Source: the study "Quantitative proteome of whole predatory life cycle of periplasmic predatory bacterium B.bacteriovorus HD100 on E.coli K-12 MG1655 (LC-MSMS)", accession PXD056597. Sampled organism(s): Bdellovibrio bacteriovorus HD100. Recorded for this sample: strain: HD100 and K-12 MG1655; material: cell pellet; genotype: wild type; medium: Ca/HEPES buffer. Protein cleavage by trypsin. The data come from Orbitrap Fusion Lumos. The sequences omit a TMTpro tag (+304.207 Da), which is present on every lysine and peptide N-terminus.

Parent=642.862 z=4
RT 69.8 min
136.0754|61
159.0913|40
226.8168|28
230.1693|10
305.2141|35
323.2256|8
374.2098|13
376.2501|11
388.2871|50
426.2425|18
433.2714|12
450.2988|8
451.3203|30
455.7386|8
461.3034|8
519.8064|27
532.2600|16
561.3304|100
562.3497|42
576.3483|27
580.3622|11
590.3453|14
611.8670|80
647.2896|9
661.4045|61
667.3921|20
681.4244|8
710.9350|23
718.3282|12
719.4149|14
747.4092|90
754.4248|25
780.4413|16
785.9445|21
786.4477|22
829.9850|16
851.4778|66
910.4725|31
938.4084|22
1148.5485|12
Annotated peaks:
451.3203	y1
580.3622	y2
667.3921	y3
754.4248	y4
851.4778	y5
426.2425	y5(2+)
780.4413	y8(2+)
829.9850	y9(2+)
376.2501	b1
433.2714	b2
561.3304	b3
747.4092	b4
910.4725	b5
785.9445	b8(2+)
562.3497	y2-H2O
719.4149	a4
136.0754	imm. Y
159.0913	imm. W
305.2141	intact tag
786.4477	b8(2+) iso1
Shortlist:
1) AGQWYVEKFPSSEK, very strong
Calculated mass: 2567.4206 Da | Matched intensity: 60% | Bonds covered: 12 of 13 | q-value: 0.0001 | Protein match: Adventurous gliding motility protein U (agmU, Q6MPL7) | Protein positions: 574-587 | Species: Bdellovibrio bacteriovorus